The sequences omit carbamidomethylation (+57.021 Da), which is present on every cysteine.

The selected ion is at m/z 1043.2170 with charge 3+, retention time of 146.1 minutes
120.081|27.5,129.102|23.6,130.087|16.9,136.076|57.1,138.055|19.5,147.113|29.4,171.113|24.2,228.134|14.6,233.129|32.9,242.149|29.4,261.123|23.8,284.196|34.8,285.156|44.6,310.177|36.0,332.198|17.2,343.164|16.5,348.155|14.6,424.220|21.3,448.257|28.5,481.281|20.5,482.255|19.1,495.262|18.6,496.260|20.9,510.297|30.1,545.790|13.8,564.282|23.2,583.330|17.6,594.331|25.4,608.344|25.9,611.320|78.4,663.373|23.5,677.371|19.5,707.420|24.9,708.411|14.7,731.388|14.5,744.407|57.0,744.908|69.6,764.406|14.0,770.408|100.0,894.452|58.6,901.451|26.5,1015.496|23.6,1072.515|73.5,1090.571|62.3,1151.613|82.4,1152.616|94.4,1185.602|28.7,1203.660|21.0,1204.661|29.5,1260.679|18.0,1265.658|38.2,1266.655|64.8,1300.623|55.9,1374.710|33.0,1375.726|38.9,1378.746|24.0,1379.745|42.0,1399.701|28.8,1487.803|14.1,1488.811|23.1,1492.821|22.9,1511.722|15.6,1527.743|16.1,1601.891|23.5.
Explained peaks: 770.408 = y6 | 611.320 = b6 | 1072.515 = y9 | 1090.571 = b10 | 894.452 = b8 | 136.076 = imm(Y) | 1300.623 = y11 | 285.156 = internal LGN | 310.177 = y2 | 1374.710 = b13 | 233.129 = a2 | 510.297 = y4 | 1204.661 = b11 isotope | 147.113 = y1 | 242.149 = internal LQ | 1399.701 = y12 | 1185.602 = y10 | 448.257 = internal PPGPV | 901.451 = y7 | 261.123 = b2 | 1015.496 = y8 | 129.102 = y1-H2O | 1488.811 = b14 isotope | 1203.660 = b11 | 481.281 = internal PVLGN | 1260.679 = b12 | 130.087 = y1-NH3 | 343.164 = internal QVD | 1527.743 = y13 | 348.155 = internal PYS | 228.134 = internal NL | 1487.803 = b14
Best match: YPPGPVPWPVLGNLLQVDLGNMPYSLYK
How sure: 98%
PTMs: none
Chemical formula: C150H223N33O38S
Error: +1.3 ppm
Intensity explained: 53%
Probably mixed in: VALFYLLNPYTILSCVAK (2+, m/z 1043.08): 171.113 = b2 | 284.196 = b3 | 564.282 = y5 | 594.331 = b5 | 1151.613 = y10 | 1265.658 = y11 | 1378.746 = y12

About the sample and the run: Derived from Mus musculus. Sample conditions: genotype: wild type; material: kidney; extract: integral membrane fraction (carbonate-extracted); time: adult. Digestion was done with trypsin.